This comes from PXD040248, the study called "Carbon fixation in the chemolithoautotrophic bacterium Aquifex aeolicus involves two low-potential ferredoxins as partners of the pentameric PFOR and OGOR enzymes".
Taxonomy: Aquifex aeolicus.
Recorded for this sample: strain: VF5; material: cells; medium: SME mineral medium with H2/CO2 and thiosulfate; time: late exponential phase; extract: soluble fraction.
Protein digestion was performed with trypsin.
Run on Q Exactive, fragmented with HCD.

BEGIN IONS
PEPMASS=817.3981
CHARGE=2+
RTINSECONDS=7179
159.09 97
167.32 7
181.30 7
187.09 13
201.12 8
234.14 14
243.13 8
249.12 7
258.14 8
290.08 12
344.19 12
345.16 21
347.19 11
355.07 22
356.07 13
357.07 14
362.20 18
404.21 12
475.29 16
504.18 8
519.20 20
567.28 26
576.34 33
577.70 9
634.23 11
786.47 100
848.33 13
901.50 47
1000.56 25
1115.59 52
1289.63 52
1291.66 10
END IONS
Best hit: TGWC[+71.0371]DVDPITLQSK
Assignment confidence: 0.75
Other candidates: TGWC[+71.0371]DVDPLTLQSK (prob. 0.15)
Interpreted peaks, assuming the first: 786.47 = y7 | 159.09 = Imm-W | 1115.59 = y10 | 1289.63 = y11 | 901.50 = y8 | 576.34 = y5 | 1000.56 = y9 | 345.16 = b3 | 519.20 = b4 | 362.20 = y3 | 475.29 = y4 | 234.14 = y2 | 848.33 = b7 | 290.08 = C[+71.0371]D internal | 344.19 = y3-H2O | 634.23 = b5 | 504.18 = C[+71.0371]DVD internal